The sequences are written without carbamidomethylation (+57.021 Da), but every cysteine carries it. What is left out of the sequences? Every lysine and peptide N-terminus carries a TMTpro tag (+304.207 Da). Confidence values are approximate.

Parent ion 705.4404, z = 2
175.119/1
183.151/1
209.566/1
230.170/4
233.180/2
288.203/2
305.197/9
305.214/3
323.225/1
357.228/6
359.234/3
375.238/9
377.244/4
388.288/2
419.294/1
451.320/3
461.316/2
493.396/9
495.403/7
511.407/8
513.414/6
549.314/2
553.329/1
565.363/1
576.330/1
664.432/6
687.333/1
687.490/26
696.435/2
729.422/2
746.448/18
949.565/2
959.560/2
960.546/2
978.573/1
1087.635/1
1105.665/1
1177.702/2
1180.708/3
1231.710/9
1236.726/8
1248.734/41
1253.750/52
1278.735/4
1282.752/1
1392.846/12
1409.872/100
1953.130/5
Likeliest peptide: RGLDVNK
Assignment confidence: good, 90%
Molecular formula: C49[13C]14H110N14[15N]4O17
Calculated monoisotopic mass: 1408.8647 Da
Matched intensity: 36%
Bonds covered: 4 of 6
Measured neutral mass: 1408.866 Da
Residues the ladder does not order: G2-D4
What each peak is: 451.32 y1, 565.36 y2, 664.43 y3, 949.57 y6, 461.32 b1, 746.45 b4, 959.56 b6, 729.42 b4-NH3, 696.44 precursor-H2O 2+, 1409.87 precursor, 305.21 whole tag

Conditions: The biological source of the sample is Python bivittatus. Sample conditions: material: heart ventricle tissue; mixed: pooled feeding timepoints (TMT multiplex). Digest: trypsin. MS/MS acquired on Q Exactive HF-X. Where isotope peaks gave a fragment's charge, it was converted to its singly charged m/z.